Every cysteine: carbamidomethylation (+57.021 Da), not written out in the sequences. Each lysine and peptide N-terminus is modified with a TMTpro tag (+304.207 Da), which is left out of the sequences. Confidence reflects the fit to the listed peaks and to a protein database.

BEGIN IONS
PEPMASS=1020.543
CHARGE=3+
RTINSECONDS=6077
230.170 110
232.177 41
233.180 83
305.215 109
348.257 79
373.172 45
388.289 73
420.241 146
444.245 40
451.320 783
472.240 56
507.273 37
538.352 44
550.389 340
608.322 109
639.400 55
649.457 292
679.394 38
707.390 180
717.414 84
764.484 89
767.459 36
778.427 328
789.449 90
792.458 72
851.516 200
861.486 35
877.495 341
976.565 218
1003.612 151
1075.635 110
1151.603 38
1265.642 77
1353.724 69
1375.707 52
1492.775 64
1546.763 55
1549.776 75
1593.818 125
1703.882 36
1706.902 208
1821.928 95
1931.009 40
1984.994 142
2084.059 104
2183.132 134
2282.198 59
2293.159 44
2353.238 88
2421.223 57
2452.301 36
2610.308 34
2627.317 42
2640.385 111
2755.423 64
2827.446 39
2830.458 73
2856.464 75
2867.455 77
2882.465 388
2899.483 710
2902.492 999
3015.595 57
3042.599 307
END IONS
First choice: unassigned
Precursor neutral mass: 3058.607 Da

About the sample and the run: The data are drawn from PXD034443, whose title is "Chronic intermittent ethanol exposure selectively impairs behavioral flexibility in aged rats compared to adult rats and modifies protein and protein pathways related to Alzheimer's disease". This sample is of Rattus norvegicus origin. The sample was digested using trypsin. Data were collected on Q Exactive HF.